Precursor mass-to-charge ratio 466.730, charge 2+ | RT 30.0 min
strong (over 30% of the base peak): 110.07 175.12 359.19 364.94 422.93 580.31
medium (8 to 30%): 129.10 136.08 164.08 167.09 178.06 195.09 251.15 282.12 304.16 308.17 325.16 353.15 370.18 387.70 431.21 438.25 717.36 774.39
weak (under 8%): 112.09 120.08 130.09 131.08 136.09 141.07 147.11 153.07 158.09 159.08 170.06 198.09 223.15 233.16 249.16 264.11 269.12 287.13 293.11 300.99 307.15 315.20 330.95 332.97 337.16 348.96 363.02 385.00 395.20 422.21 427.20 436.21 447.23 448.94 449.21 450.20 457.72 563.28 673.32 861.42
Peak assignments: 175.12 = y1; 304.16 = y2; 580.31 = y4; 717.36 = y5; 359.19 = y5^2; 774.39 = y6; 387.70 = y6^2; 861.42 = y7; 431.21 = y7^2; 159.08 = b2; 353.15 = b4; 158.09 = y1-17; 287.13 = y2-17; 449.21 = y3-18; 450.20 = y3-17; 563.28 = y4-17; 422.21 = y7-18^2; 141.07 = b2-18; 198.09 = b3-18; 131.08 = a2; 325.16 = a4; 457.72 = p-18^2; 167.09 = internal-GH-28; 195.09 = internal-GH; 223.15 = internal-HL-28; 251.15 = internal-HL; 264.11 = internal-SGH-18; 282.12 = internal-SGH; 293.11 = internal-YE; 308.17 = internal-GHL; 395.20 = internal-SGHL; 110.07 = immonium H; 112.09 = immonium R-17; 136.08 = immonium Y
Leading candidate: ASGHLYER
Probability correct: 99%
Alternatives: none close
Theoretical neutral mass: 931.4512 Da
Share of listed intensity explained: 69%
Stretches of unproven order: L5-Y6

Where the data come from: Sampled organism(s): Homo sapiens. The fragments were produced by HCD.